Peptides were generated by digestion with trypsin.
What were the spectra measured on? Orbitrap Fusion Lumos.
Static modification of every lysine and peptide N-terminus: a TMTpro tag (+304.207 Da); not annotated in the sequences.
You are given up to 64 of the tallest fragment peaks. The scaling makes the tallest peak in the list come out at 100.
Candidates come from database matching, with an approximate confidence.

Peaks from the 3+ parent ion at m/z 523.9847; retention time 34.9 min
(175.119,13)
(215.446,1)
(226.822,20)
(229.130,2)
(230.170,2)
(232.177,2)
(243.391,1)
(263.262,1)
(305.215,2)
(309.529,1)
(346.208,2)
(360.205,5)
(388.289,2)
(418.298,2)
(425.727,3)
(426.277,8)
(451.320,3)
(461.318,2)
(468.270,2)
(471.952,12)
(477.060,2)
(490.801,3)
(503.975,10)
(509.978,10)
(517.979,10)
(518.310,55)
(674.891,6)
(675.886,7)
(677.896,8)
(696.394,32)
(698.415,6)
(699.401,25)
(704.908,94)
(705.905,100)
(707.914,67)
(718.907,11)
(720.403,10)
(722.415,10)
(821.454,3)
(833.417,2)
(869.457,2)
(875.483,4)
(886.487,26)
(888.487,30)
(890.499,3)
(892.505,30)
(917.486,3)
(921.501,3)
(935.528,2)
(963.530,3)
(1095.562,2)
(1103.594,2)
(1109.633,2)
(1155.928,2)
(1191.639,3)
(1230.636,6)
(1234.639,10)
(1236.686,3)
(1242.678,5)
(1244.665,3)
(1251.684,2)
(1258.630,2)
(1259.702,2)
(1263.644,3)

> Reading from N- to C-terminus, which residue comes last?
That is arginine (R).

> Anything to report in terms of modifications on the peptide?
No.

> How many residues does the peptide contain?
The peptide is 7 residues long.

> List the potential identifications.
REEMIKR - 99%

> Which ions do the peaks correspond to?
175.119 → y1 +R
426.277 → y4^2+ +MIK
490.801 → y5^2+ +E
1109.633 → y6 +E
461.318 → b1 +R
360.205 → b3^2+ +EE
425.727 → b4^2+ +M
963.530 → b5 +I
698.415 → b6^2+ +K
833.417 → b4-17
517.979 → prec-18^3+
518.310 → prec-17^3+
305.215 → cleaved tag

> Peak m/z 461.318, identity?
That's b1 at m/z 461.318, in other words the first residue (R), charge 1+.

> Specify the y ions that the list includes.
y1, y4, y5 and y6.

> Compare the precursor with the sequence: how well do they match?
Computed m/z 523.9845, giving +0.3 ppm error.